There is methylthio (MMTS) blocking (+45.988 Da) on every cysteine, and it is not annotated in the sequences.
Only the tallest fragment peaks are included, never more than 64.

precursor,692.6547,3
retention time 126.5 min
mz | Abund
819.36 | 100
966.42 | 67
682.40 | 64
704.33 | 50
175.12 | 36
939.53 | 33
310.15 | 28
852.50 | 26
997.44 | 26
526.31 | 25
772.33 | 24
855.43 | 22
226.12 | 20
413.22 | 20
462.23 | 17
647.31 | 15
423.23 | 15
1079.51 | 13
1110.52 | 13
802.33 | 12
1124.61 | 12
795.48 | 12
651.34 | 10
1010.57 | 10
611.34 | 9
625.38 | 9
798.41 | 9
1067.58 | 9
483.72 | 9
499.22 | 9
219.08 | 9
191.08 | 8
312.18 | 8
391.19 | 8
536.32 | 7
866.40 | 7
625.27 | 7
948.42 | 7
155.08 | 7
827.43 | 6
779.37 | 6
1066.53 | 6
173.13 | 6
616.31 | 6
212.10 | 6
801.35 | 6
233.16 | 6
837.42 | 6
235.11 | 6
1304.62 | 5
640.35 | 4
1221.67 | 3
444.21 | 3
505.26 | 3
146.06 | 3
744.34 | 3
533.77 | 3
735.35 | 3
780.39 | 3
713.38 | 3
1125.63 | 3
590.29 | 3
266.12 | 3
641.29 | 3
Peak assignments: 175.12 -> y1 +R | 391.19 -> y3 +TD | 462.23 -> y4 +A | 590.29 -> y5 +Q | 647.31 -> y6 +G | 704.33 -> y7 +G | 819.36 -> y8 +N(+0.98) | 966.42 -> y9 +F | 483.72 -> y9++ | 1079.51 -> y10 +L | 1304.62 -> y12 +PQ | 219.08 -> b2 +MS | 772.33 -> b6 | 997.44 -> b8 +PQ | 499.22 -> b8++ | 1110.52 -> b9 +L | 801.35 -> y8-H2O | 802.33 -> y8-NH3 | 948.42 -> y9-H2O | 191.08 -> a2 | 744.34 -> a6 | 226.12 -> int PQ
Call: MSYKDFPQLFN(+0.98)GGQATDR (99%)
Modified residues: deamidation on N11
Molecular formula: C91H134N24O30S
Calculated monoisotopic mass: 2074.9418 Da
Explained intensity: 51%
Cleavages seen: 11 of 17
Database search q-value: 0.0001
Observed mass: 2074.942 Da
Order taken from the database: M1-S2, Y3-F6, P7-Q8, T16-D17

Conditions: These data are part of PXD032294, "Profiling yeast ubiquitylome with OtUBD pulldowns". Species of origin: Saccharomyces cerevisiae. The study tests an affinity resin built from a high-affinity ubiquitin-binding domain (OtUBD) for enriching ubiquitylated proteins from budding yeast lysates. One experiment compares OtUBD resin with a control resin under native and denaturing lysis. A second compares OtUBD-enriched ubiquitylomes of wild-type yeast with E3 ligase deletion strains (bre1Δ, pib1Δ) by label-free quantitation. Sample conditions: material: whole cell lysate, affinity pulldown eluate; medium: YPD; time: mid-exponential phase. The digestion used trypsin. Instrument of acquisition: Q Exactive.